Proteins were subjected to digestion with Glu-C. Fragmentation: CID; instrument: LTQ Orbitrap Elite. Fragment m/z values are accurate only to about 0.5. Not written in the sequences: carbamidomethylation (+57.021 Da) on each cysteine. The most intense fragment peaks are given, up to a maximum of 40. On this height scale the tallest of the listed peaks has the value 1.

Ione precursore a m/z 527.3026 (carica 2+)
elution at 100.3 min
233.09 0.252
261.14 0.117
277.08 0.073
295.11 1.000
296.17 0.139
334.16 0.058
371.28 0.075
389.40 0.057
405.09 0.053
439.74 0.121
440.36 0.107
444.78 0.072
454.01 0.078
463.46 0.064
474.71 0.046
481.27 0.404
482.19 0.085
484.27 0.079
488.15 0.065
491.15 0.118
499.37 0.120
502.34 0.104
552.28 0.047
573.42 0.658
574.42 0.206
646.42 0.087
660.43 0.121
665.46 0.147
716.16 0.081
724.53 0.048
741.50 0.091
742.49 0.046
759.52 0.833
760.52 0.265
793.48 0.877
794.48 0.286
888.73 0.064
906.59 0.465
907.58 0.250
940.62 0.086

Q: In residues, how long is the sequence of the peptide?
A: 9 residues in total.

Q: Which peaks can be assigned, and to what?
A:
mz,ion
295.11,y_2
481.27,y_4
552.28,y_5
665.46,y_6
793.48,y_7
940.62,y_8
261.14,b_2
389.40,b_3
502.34,b_4
573.42,b_5
660.43,b_6
759.52,b_7
906.59,b_8
454.01,b_8²⁺
277.08,y_2-H2O
371.28,b_3-H2O
484.27,b_4-H2O
741.50,b_7-H2O
233.09,a_2
482.19,y_4 isotope
574.42,b_5 isotope
760.52,b_7 isotope
794.48,y_7 isotope
907.58,b_8 isotope

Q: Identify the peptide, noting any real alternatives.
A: LFKLASVFE
Confidence: 99%